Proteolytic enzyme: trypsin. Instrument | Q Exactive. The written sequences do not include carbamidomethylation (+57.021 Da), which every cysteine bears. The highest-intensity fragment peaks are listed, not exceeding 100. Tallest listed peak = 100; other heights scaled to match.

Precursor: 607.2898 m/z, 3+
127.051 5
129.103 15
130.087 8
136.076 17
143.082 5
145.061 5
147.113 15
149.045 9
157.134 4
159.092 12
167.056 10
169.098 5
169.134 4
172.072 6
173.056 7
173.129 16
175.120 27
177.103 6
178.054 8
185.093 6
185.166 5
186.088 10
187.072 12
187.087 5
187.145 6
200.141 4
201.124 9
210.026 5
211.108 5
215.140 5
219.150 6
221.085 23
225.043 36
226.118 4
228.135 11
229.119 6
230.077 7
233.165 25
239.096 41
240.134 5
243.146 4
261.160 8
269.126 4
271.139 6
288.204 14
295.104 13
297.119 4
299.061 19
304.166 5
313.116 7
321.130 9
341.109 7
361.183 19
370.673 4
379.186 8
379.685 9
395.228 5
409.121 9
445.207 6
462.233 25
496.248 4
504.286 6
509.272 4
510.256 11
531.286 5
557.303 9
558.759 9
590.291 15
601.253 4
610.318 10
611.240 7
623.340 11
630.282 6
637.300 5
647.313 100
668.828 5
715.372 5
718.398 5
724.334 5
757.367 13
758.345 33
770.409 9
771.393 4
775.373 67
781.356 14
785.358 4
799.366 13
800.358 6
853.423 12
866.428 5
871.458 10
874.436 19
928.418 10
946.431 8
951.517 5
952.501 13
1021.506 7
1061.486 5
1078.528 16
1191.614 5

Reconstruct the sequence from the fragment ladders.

Precursor m/z = 607.2898, charge = 3+, neutral mass = 1818.848 Da.

y ladder from the C-terminus, baseline water + proton = 19.018:
y1 175.120: +156.102 = R
y2 304.166: +129.046 = E
y3 361.183: +57.017 = G
y4 462.233: +101.050 = T
y5 590.291: +128.058 = Q
y6 647.313: +57.022 = G
y7 775.373: +128.060 = Q
y8 874.436: +99.063 = V
y9 1021.506: +147.070 = F
y10 1078.528: +57.022 = G
y11 1191.614: +113.086 = L/I
Final y -> MH+: 628.24 = a gap, left open

b ions, from the N-terminus, starting at a proton (1.007):
b2 173.056: +172.049 = a gap that could be D + G
b3 230.077: +57.021 = G
b ion 799.366: +569.289 = a gap, left open
b ion 946.431: +147.065 = F

The complement of y 1191.614 lies 399.17 from b 230.077: a gap, left open

Together the steps give {172.049}G{399.17}LGFVQGQTGER, with each open stretch written as its mass. Read L as L or I.

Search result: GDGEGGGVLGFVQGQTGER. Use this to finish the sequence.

The gap of 172.049 is GD, calculated 172.048.
The gap of 399.17 is EGGGV, calculated 399.175.
The peptide's calculated mass is 1818.850 Da.

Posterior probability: 0.99
Assignments:
- 145.061: a2+
- 172.072: internal GGG
- 173.056: b2+
- 175.120: y1+
- 186.088: internal QG
- 187.072: internal GE
- 200.141: internal VQ-CO
- 228.135: internal VQ
- 230.077: b3+
- 271.139: internal GGGV
- 304.166: y2+
- 341.109: b4-H2O+
- 361.183: y3+
- 379.186: y7-H2O++
- 445.207: y4-NH3+
- 462.233: y4+
- 590.291: y5+
- 611.240: b8-H2O+
- 630.282: y6-NH3+
- 647.313: y6+
- 724.334: b9-H2O+
- 757.367: y7-H2O+
- 758.345: y7-NH3+
- 775.373: y7+
- 781.356: b10-H2O+
- 799.366: b10+
- 874.436: y8+
- 928.418: b11-H2O+
- 946.431: b11+
- 1021.506: y9+
- 1078.528: y10+
- 1191.614: y11+